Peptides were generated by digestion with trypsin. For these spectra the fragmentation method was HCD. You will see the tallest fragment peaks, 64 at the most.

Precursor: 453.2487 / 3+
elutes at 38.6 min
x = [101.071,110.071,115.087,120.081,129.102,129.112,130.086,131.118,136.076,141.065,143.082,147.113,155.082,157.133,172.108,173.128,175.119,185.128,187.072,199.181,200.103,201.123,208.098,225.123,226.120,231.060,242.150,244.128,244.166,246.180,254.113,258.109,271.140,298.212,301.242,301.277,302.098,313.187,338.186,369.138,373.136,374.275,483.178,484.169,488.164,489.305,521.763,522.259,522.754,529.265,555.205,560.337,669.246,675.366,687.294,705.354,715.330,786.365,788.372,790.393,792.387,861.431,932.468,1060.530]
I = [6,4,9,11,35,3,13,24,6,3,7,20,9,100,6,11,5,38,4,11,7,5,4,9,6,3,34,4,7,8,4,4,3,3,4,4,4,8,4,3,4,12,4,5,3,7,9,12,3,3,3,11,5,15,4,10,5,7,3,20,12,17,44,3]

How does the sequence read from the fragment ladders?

Taking the precursor at m/z 453.2487 with its charge of 3+, we get a neutral mass of 1356.724 Da.

Here is the y series, read from the C-terminus and starting from water plus a proton (19.018):
y1 147.113: +128.095 = K
y2 246.180: +99.067 = V
y3 374.275: +128.095 = K
y4 489.305: +115.030 = D
y5 560.337: +71.032 = A
y6 675.366: +115.029 = D
y7 790.393: +115.027 = D
y8 861.431: +71.038 = A
y9 932.468: +71.037 = A
y10 1060.530: +128.062 = Q
Beyond the last y ion, up to the whole peptide (MH+): 297.20 = an unresolved gap

Reading from the N-terminal end, the b series starts at a proton (1.007):
b2 185.128: +184.121 = a gap that fits A + L/I (order open)
b3 298.212: +113.084 = L/I

Result: <gap 184.121>LQAADDADKVK, incomplete where a mass is shown. Leu and Ile weigh the same, so both are written L.

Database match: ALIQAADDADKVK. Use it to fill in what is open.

Gap 184.121 -> AL (184.121)
Its calculated mass is 1356.725 Da, and the precursor gives 1356.724.

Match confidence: near certain, 99%
Annotated peaks: 157.133: a2+, 932.468: y9+, 185.128: b2+, 129.102: y1-H2O+, 242.150: internal IQ, 147.113: y1+, 790.393: y7+, 861.431: y8+, 675.366: y6+, 130.086: y1-NH3+, 374.275: y3+, 560.337: y5+, 115.087: internal AA-CO, 521.763: y10-H2O++, 313.187: internal IQA, 246.180: y2+, 143.082: internal AA, 489.305: y4+, 200.103: internal QA, 172.108: internal QA-CO, 101.071: imm. Q, 244.128: internal DK, 338.186: y6++, 187.072: internal AD, 373.136: internal AADD, 302.098: internal ADD, 258.109: internal AAD, 298.212: b3+, 1060.530: y10+, 271.140: internal QAA, 231.060: internal DD